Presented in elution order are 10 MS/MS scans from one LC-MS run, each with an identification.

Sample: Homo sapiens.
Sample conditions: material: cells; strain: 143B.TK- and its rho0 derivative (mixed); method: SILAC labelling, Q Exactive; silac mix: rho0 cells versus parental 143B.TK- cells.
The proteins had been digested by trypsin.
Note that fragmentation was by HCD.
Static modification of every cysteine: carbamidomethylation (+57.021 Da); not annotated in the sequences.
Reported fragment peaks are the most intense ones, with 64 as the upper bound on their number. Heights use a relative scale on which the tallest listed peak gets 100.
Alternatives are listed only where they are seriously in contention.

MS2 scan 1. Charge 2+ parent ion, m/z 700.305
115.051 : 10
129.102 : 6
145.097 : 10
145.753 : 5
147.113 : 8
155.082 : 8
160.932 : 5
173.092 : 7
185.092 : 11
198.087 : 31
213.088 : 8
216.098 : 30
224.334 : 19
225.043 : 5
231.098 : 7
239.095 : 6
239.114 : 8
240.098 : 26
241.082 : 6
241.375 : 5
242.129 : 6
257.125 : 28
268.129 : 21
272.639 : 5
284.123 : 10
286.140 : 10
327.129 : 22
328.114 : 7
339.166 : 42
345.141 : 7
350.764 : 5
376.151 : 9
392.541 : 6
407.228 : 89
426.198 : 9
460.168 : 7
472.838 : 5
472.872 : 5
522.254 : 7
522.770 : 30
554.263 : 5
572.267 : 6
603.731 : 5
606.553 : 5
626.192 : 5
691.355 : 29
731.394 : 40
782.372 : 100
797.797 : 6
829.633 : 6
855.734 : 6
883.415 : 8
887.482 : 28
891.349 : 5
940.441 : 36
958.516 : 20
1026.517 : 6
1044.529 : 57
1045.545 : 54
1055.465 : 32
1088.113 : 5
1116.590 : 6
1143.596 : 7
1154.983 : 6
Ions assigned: 147.113 = y1; 407.228 = y3; 522.254 = y4; 782.372 = y6; 883.415 = y7; 940.441 = y8; 1055.465 = y9; 115.051 = b1; 216.098 = b2; 345.141 = b3; 460.168 = b4; 129.102 = y1-H2O; 198.087 = b2-H2O; 327.129 = b3-H2O; 376.151 = internal-PYD
Sequence: (carb)-ATEDGTPYDPYK
Assignment confidence: 0.99
Molecular formula: C61H86N14O24 | Intensity explained: 39% | From protein: Oxysterol-binding protein 1 (OSBP, P22059) | Order taken from the database: P7-Y8, P10-Y11

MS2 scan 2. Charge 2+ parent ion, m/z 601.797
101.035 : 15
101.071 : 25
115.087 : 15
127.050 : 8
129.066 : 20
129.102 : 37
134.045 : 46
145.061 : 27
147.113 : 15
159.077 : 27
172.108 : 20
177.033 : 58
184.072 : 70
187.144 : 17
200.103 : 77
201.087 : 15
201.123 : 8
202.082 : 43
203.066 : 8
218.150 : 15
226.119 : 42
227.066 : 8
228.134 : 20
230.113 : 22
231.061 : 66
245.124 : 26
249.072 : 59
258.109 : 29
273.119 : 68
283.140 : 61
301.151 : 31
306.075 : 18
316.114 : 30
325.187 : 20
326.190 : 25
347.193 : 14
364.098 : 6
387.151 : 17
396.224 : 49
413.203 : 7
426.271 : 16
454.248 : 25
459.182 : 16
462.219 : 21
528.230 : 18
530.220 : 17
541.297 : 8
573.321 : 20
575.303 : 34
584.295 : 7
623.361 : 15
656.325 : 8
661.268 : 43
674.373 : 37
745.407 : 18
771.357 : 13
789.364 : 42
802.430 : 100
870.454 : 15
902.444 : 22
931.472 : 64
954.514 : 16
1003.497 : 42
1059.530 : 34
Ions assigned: 147.113 = y1; 218.150 = y2; 347.193 = y3; 462.219 = y4; 575.303 = y5; 674.373 = y6; 745.407 = y7; 802.430 = y8; 931.472 = y9; 1059.530 = y11; 201.087 = b2; 129.102 = y1-H2O; 201.123 = y2-NH3; 228.134 = internal-GAV; 258.109 = internal-GAE; 316.114 = internal-DEA
Sequence: (ac)-TGAEGAVLDEAK
Assignment confidence: 0.99
Molecular formula: C50H83N13O21 | Intensity explained: 27% | Order taken from the database: none

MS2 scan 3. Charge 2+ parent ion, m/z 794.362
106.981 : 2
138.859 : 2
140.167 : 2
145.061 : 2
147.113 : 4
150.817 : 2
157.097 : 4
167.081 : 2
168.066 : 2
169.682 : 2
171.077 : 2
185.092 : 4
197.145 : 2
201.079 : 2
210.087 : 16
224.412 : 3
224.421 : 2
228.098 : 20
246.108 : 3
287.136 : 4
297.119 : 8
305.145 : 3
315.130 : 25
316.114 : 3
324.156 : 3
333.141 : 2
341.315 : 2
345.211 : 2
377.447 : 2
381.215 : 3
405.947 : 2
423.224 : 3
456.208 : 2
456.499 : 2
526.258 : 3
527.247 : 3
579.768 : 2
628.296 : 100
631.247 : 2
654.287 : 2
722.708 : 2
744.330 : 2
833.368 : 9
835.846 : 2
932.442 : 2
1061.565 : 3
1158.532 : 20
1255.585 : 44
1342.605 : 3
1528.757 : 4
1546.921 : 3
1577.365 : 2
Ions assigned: 147.113 = y1; 833.368 = y7; 932.442 = y8; 1158.532 = y10; 579.768 = y10 2+; 1255.585 = y11; 628.296 = y11 2+; 1342.605 = y12; 145.061 = b1; 246.108 = b2; 333.141 = b3; 527.247 = b5; 228.098 = b2-H2O; 315.130 = b3-H2O; 305.145 = a3; 157.097 = internal-SP-CO; 167.081 = internal-SP-H2O; 185.092 = internal-SP; 324.156 = internal-PPE; 423.224 = internal-PPEV
Sequence: (carb)-TTSPPEVSGYSYEK
Assignment confidence: 0.99
Molecular formula: C69H102N16O27 | Intensity explained: 73% | From protein: Microtubule-associated protein 1B (MAP1B, P46821) | Order taken from the database: S8-E13

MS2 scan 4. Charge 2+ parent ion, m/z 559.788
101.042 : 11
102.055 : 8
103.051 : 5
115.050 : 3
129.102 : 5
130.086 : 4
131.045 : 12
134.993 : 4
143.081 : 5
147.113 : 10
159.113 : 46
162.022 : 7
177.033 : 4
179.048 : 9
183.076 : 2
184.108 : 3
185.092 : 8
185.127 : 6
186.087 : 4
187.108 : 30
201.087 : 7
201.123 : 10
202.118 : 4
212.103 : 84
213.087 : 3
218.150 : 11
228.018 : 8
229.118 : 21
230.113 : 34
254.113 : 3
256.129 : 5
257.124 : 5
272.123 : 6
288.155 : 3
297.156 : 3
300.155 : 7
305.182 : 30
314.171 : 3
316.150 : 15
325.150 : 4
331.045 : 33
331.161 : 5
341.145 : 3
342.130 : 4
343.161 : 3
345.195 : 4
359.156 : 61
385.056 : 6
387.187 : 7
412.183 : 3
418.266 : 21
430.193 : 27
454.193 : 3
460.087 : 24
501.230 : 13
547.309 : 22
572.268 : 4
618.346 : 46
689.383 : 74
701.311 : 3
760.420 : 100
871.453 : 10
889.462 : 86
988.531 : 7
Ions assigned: 147.113 = y1; 218.150 = y2; 305.182 = y3; 418.266 = y4; 547.309 = y5; 618.346 = y6; 689.383 = y7; 345.195 = y7 2+; 760.420 = y8; 889.462 = y9; 988.531 = y10; 131.045 = b1; 230.113 = b2; 359.156 = b3; 430.193 = b4; 501.230 = b5; 572.268 = b6; 701.311 = b7; 129.102 = y1-H2O; 130.086 = y1-NH3; 201.123 = y2-NH3; 288.155 = y3-NH3; 871.453 = y9-H2O; 212.103 = b2-H2O; 341.145 = b3-H2O; 412.183 = b4-H2O; 103.051 = a1; 202.118 = a2; 331.161 = a3; 143.081 = internal-AA; 183.076 = internal-EA-H2O; 201.087 = internal-EA; 229.118 = internal-VE; 254.113 = internal-EAA-H2O; 272.123 = internal-EAA; 300.155 = internal-VEA; 314.171 = internal-AEL; 343.161 = internal-EAAA; 102.055 = E immonium
Sequence: (carb)-SVEAAAELSAK
Assignment confidence: 0.99
Molecular formula: C46H79N13O19 | Intensity explained: 75% | From protein: Parathymosin (PTMS, P20962) | Order taken from the database: none

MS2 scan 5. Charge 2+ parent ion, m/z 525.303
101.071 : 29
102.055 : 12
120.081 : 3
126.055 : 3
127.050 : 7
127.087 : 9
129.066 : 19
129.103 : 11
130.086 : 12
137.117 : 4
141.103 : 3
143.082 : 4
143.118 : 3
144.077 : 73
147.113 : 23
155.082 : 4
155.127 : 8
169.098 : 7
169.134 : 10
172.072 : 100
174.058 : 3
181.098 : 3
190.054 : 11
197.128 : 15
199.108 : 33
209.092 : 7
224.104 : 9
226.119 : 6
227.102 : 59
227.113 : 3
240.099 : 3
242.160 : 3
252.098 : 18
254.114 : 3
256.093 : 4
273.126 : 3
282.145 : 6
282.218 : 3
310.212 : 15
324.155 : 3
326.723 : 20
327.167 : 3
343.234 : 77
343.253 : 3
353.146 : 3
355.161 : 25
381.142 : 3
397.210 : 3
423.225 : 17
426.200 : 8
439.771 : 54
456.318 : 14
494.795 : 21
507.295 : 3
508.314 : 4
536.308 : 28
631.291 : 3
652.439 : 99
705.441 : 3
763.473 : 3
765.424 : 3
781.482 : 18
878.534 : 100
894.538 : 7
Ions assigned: 147.113 = y1; 343.234 = y3; 456.318 = y4; 652.439 = y6; 326.723 = y6 2+; 781.482 = y7; 878.534 = y8; 439.771 = y8 2+; 172.072 = b1; 129.103 = y1-H2O; 130.086 = y1-NH3; 763.473 = y7-H2O; 252.098 = b2-NH3; 381.142 = b3-NH3; 144.077 = a1; 169.134 = internal-PV-CO; 197.128 = internal-PV; 199.108 = internal-PE-CO; 209.092 = internal-PE-H2O; 227.102 = internal-PE; 310.212 = internal-PVI; 324.155 = internal-PEP; 423.225 = internal-PEPV; 536.308 = internal-PEPVI; 101.071 = Q immonium; 102.055 = E immonium
Sequence: (carb)-QPEPVIPVK
Assignment confidence: 0.99
Molecular formula: C48H80N12O14 | Intensity explained: 79% | From protein: Pre-mRNA-splicing factor ATP-dependent RNA helicase PRP16 (DHX38, Q92620) | Order taken from the database: P4-V5, P7-V8

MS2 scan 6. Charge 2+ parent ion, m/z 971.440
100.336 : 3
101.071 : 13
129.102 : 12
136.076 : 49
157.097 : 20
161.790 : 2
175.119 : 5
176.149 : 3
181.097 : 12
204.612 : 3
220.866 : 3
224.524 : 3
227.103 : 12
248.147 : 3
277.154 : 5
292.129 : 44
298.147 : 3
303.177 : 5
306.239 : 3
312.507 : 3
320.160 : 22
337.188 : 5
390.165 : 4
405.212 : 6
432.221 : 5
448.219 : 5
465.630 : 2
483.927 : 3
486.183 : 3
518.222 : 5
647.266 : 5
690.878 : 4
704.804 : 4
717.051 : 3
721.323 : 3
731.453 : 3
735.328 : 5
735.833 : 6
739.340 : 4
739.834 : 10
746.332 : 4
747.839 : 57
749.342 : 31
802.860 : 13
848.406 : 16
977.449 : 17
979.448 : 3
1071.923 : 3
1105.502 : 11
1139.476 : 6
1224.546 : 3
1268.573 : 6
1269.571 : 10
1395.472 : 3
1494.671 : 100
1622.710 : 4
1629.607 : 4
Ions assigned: 175.119 = y1; 303.177 = y2; 432.221 = y3; 749.342 = y6; 848.406 = y7; 977.449 = y8; 1105.502 = y9; 1268.573 = y10; 1494.671 = y12; 747.839 = y12 2+; 157.097 = b1; 320.160 = b2; 448.219 = b3; 802.860 = y13-H2O 2+; 129.102 = a1; 227.103 = internal-PE; 292.129 = internal-YQ; 390.165 = internal-PEY; 518.222 = internal-YQPE; 647.266 = internal-PEYQE; 746.332 = internal-PEYQEV; 101.071 = Q immonium; 136.076 = Y immonium
Sequence: (carb)-LYQPEYQEVSTEEQR
Assignment confidence: 0.99
Molecular formula: C83H124N22O32 | Intensity explained: 77% | From protein: Hypoxia up-regulated protein 1 (HYOU1, Q9Y4L1) | Order taken from the database: P4-E5, S10-E12

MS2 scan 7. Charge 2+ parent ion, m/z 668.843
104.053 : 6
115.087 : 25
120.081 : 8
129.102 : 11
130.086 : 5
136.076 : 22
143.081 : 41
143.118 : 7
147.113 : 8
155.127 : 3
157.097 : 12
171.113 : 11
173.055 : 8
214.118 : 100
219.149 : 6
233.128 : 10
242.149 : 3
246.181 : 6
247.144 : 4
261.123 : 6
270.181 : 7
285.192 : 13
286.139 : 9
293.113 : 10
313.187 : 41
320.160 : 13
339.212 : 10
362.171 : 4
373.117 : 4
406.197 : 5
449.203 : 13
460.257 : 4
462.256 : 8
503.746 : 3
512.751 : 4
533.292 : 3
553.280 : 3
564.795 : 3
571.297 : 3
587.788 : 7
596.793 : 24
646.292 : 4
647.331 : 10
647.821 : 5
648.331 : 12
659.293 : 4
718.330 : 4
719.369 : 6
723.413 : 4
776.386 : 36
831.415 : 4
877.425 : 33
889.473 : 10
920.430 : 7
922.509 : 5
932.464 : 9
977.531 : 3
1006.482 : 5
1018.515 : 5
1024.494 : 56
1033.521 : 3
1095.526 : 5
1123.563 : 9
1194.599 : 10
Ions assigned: 147.113 = y1; 246.181 = y2; 462.256 = y4; 533.292 = y5; 647.331 = y6; 877.425 = y8; 1024.494 = y9; 512.751 = y9 2+; 1123.563 = y10; 1194.599 = y11; 143.081 = b1; 214.118 = b2; 313.187 = b3; 460.257 = b4; 129.102 = y1-H2O; 130.086 = y1-NH3; 1006.482 = y9-H2O; 503.746 = y9-H2O 2+; 553.280 = y10-H2O 2+; 115.087 = a1; 285.192 = a3; 143.118 = internal-AV-CO; 171.113 = internal-AV; 219.149 = internal-VF-CO; 247.144 = internal-VF; 120.081 = F immonium
Sequence: (carb)-VAVFTENASEVK
Assignment confidence: 0.99
Molecular formula: C58H93N15O21 | Intensity explained: 59% | From protein: Large ribosomal subunit protein uL1m (MRPL1, Q9BYD6) | Order taken from the database: T5-E6, S9-E10

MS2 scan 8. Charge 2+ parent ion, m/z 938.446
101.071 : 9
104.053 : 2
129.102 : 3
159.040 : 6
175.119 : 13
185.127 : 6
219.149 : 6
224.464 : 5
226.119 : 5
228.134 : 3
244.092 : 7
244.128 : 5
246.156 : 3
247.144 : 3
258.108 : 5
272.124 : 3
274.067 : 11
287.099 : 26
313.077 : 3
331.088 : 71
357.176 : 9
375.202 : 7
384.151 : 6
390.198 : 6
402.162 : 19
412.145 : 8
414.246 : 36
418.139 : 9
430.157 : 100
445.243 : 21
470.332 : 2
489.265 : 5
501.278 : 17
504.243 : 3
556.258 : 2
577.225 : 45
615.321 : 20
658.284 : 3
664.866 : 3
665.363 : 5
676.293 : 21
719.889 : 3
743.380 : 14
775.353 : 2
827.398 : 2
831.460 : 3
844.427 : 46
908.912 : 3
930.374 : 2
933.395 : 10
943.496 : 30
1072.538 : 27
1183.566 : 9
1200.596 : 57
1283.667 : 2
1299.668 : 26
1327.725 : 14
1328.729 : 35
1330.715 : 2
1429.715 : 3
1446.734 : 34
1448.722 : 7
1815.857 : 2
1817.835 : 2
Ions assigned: 175.119 = y1; 246.156 = y2; 414.246 = y4; 501.278 = y5; 615.321 = y6; 743.380 = y7; 844.427 = y8; 943.496 = y9; 1072.538 = y10; 1200.596 = y11; 1299.668 = y12; 1446.734 = y13; 159.040 = b1; 274.067 = b2; 331.088 = b3; 430.157 = b4; 577.225 = b5; 676.293 = b6; 933.395 = b8; 827.398 = y8-NH3; 1183.566 = y11-NH3; 1429.715 = y13-NH3; 313.077 = b3-H2O; 412.145 = b4-H2O; 658.284 = b6-H2O; 402.162 = a4; 219.149 = internal-VF-CO; 228.134 = internal-VQ; 247.144 = internal-VF; 258.108 = internal-QE; 272.124 = internal-DGV; 357.176 = internal-VQE; 375.202 = internal-FVQ; 504.243 = internal-FVQE; 101.071 = Q immonium
Sequence: (carb)-DDGVFVQEVTQNSPAAR
Assignment confidence: 0.99
Molecular formula: C78H122N24O30 | Intensity explained: 77% | From protein: Neuroblast differentiation-associated protein AHNAK (AHNAK, Q09666) | Order taken from the database: P14-A15

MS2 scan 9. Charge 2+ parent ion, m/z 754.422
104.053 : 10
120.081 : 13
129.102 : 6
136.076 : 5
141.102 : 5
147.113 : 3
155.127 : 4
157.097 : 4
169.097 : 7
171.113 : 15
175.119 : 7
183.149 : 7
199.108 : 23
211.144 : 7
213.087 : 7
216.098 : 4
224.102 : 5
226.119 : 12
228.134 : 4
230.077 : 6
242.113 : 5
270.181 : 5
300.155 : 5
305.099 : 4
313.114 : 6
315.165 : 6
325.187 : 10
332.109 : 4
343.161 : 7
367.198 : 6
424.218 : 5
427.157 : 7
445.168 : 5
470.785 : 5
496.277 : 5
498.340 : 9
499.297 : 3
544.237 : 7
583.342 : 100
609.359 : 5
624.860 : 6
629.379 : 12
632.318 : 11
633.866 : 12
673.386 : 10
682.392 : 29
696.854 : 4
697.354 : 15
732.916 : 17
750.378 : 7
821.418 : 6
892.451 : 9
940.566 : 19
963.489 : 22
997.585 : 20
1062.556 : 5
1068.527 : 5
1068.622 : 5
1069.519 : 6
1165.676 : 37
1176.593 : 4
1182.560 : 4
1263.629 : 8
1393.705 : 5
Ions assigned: 175.119 = y1; 498.340 = y4; 629.379 = y5; 940.566 = y8; 470.785 = y8 2+; 997.585 = y9; 499.297 = y9 2+; 1068.622 = y10; 1165.676 = y11; 583.342 = y11 2+; 633.866 = y12 2+; 682.392 = y13 2+; 242.113 = b2; 343.161 = b3; 624.860 = y12-H2O 2+; 673.386 = y13-H2O 2+; 224.102 = b2-H2O; 315.165 = a3; 141.102 = internal-PA-CO; 169.097 = internal-PA; 171.113 = internal-PT-CO; 183.149 = internal-PL-CO; 199.108 = internal-PT; 211.144 = internal-PL; 226.119 = internal-PAG; 367.198 = internal-PTPA; 424.218 = internal-PTPAG; 104.053 = M immonium
Sequence: (carb)-TPTPAGPTIMPLIR
Assignment confidence: 0.99
Molecular formula: C67H114N18O19S | Intensity explained: 62% | From protein: KH domain-containing RNA-binding protein QKI (QKI, Q96PU8) | Order taken from the database: P7-I9, P11-I13

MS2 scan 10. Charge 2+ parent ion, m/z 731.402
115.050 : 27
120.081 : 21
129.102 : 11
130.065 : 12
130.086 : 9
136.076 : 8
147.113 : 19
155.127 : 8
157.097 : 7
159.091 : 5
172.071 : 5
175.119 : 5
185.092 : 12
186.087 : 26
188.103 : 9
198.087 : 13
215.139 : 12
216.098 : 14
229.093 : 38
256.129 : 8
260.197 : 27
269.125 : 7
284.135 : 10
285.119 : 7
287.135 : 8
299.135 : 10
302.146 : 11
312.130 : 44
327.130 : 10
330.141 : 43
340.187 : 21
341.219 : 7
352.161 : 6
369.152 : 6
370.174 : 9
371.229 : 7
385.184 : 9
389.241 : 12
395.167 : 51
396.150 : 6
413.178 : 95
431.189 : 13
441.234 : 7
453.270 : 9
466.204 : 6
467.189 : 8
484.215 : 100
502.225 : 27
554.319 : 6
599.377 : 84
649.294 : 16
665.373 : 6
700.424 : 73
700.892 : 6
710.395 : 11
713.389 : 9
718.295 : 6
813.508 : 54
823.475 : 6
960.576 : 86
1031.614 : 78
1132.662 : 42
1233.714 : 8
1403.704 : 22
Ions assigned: 147.113 = y1; 260.197 = y2; 389.241 = y3; 599.377 = y5; 700.424 = y6; 813.508 = y7; 960.576 = y8; 1031.614 = y9; 1132.662 = y10; 1233.714 = y11; 115.050 = b1; 229.093 = b2; 330.141 = b3; 431.189 = b4; 502.225 = b5; 649.294 = b6; 129.102 = y1-H2O; 130.086 = y1-NH3; 371.229 = y3-H2O; 665.373 = y12-H2O 2+; 312.130 = b3-H2O; 413.178 = b4-H2O; 484.215 = b5-H2O; 302.146 = a3; 188.103 = internal-NT-CO; 198.087 = internal-NT-H2O; 215.139 = internal-LT; 216.098 = internal-NT; 340.187 = internal-PLE; 441.234 = internal-TPLE; 453.270 = internal-PLEI; 120.081 = F immonium
Sequence: (carb)-ANTTAFLTPLEIK
Assignment confidence: 0.99
Molecular formula: C66H108N16O21 | Intensity explained: 76% | From protein: CD2-associated protein (CD2AP, Q9Y5K6) | Order taken from the database: P9-L10